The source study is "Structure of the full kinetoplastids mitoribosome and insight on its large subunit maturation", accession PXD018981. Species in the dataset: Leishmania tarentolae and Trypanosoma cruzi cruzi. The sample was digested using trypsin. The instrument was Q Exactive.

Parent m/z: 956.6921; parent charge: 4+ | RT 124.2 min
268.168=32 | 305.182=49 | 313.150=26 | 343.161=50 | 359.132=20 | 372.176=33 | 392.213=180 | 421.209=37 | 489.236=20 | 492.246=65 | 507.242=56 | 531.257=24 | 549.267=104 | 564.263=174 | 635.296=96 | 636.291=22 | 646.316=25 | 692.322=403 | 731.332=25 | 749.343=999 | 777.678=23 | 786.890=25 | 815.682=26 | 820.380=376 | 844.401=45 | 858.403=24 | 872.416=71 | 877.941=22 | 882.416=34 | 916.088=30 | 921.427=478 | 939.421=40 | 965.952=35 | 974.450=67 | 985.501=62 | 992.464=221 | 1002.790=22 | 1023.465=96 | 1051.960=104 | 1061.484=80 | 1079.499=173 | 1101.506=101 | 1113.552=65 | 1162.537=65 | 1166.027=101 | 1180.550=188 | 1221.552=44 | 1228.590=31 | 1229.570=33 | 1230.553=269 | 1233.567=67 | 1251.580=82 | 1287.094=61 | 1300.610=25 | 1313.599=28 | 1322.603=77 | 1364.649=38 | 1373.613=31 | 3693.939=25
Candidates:
* KYEAGPPELQDKSEDGWDGVEELATSATAGGAGDSSAK	almost certain
Chemical formula: C161H247N43O65; Calculated monoisotopic mass: 3822.7344 Da; Precursor mass error: +1.3 ppm; Bonds covered: 29 of 37; Taxon: Leishmania tarentolae; Neutral mass: 3822.739 Da; Stretches of unproven order: K1-E3, P7-E8, K12-E14, G16-W17, S36-K38
Peak identities:
305.182	y3+
372.176	int(EEL)
392.213	y4+
421.209	b3+
489.236	y5-H2O+
492.246	b4+
507.242	y5+
531.257	b5-H2O+
549.267	b5+
564.263	y6+
635.296	y7+
646.316	b6+
692.322	y8+
731.332	y9-H2O+
749.343	y9+
777.678	b21+++
786.890	b14++
820.380	y10+
844.401	b15++
858.403	b23+++
872.416	b8+
921.427	y11+
965.952	b17++
974.450	y12-H2O+
985.501	b9+
992.464	y12+
1023.465	b18++
1051.960	b19++
1061.484	y13-H2O+
1079.499	y13+
1101.506	b20++
1113.552	b10+
1162.537	y14-H2O+
1166.027	b21++
1180.550	y14+
1221.552	b22-H2O++
1228.590	b11+
1230.553	b22++
1233.567	y15-H2O+
1251.580	y15+
1287.094	b23++
1313.599	b24-H2O++
1322.603	b24++
1364.649	y16+